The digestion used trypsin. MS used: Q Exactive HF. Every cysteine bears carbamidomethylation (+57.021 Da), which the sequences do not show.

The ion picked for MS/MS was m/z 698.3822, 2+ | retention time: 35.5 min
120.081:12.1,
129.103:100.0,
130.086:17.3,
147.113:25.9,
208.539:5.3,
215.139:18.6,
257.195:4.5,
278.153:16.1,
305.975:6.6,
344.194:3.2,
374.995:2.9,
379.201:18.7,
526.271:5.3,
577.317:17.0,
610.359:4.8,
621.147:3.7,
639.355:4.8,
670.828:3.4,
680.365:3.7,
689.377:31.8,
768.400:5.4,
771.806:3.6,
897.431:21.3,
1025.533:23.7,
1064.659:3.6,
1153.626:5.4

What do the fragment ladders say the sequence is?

Neutral precursor mass: 1394.750 Da, from m/z 698.3822 at charge 2+.

The y ions, taken from the C-terminus, build up from water plus a proton (19.018):
y1 147.113: +128.095 = K
y2 278.153: +131.040 = M
y3 379.201: +101.048 = T
y4 526.271: +147.070 = F
y5 639.355: +113.084 = L/I
y6 768.400: +129.045 = E
y7 897.431: +129.031 = E
y8 1025.533: +128.102 = K
y9 1153.626: +128.093 = K
Spacing between the final y ion and MH+: 242.13 = a gap consistent with E + L/I, or K + N

Result: [242.13]KKEELFTMK, incomplete where a mass is shown. Any L could be I.

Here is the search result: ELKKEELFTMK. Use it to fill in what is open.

242.13 = EL (calculated 242.127)
The whole peptide comes to 1394.748 Da, against 1394.750 measured.

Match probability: 0.99
Fragment assignments: 147.113 = y1, 278.153 = y2, 379.201 = y3, 526.271 = y4, 639.355 = y5, 768.400 = y6, 897.431 = y7, 1025.533 = y8, 1153.626 = y9, 577.317 = y9++, 129.103 = y1-H2O, 130.086 = y1-NH3, 610.359 = b5-H2O, 215.139 = a2, 689.377 = prec-H2O++, 257.195 = int(KK), 120.081 = immonium F